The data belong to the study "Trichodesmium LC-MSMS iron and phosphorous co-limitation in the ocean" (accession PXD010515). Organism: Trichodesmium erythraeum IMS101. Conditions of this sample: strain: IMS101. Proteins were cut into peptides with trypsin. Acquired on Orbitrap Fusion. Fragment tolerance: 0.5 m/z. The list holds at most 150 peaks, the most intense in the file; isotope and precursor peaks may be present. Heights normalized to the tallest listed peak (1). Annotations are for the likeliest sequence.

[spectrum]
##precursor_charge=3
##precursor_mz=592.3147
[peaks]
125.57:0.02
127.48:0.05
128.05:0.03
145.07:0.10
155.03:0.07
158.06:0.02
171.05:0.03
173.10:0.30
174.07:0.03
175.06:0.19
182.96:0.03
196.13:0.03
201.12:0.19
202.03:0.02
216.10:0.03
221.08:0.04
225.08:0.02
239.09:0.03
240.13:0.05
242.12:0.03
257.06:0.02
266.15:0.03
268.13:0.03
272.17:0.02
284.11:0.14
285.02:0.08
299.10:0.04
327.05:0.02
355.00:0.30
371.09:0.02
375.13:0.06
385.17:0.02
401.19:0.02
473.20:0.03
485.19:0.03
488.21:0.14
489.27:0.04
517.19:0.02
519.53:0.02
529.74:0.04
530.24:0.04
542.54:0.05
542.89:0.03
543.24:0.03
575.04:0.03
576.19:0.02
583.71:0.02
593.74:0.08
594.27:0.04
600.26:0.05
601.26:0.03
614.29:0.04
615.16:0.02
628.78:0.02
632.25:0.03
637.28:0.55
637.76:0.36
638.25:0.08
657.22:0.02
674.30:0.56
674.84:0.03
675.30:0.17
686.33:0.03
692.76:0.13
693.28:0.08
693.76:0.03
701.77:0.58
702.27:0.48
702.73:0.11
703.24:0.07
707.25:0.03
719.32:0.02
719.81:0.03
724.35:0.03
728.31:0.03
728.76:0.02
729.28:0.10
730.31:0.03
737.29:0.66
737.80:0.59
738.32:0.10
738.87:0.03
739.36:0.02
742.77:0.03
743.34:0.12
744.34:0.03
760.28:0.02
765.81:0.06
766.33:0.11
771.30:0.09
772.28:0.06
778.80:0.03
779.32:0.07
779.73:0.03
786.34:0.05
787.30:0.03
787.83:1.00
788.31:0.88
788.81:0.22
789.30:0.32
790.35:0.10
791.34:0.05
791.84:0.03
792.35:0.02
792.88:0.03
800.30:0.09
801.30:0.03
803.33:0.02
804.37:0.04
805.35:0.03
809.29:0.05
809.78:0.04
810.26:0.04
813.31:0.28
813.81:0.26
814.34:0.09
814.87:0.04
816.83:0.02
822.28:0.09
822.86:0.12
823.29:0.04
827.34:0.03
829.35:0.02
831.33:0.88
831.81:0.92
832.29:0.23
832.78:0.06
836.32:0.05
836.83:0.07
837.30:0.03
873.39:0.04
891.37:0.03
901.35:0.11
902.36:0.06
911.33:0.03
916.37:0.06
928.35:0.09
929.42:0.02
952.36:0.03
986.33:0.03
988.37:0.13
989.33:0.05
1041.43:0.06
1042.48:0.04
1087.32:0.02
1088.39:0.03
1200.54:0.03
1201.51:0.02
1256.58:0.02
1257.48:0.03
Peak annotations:
mz,ion
787.83,y14++
831.81,y15++
737.29,y13++
701.77,y12++
674.30,y6
637.28,y11++
789.30,y7
173.10,a2
813.31,b8-NH3
175.06,y1
201.12,b2
284.11,b3-H2O
488.21,y4
692.76,y12-H2O++ or b13-NH3++
822.86,y15-NH3++ or y15-H2O++
790.35,y7 isotope
771.30,y7-H2O
375.13,y3
489.27,y4 isotope
Best match: LSTAESQLRN(deam)GEITVR
Posterior probability: 99%
PTMs: deamidation on N10
Chemical formula: C73H127N23O28
Calculated mass: 1773.9221 Da
Precursor error: +0.1 ppm
Matched intensity: 40%
Source protein: Phycobilisome linker polypeptide (Tery_0999, Q117E7)
Location: 68-83
Species: Trichodesmium erythraeum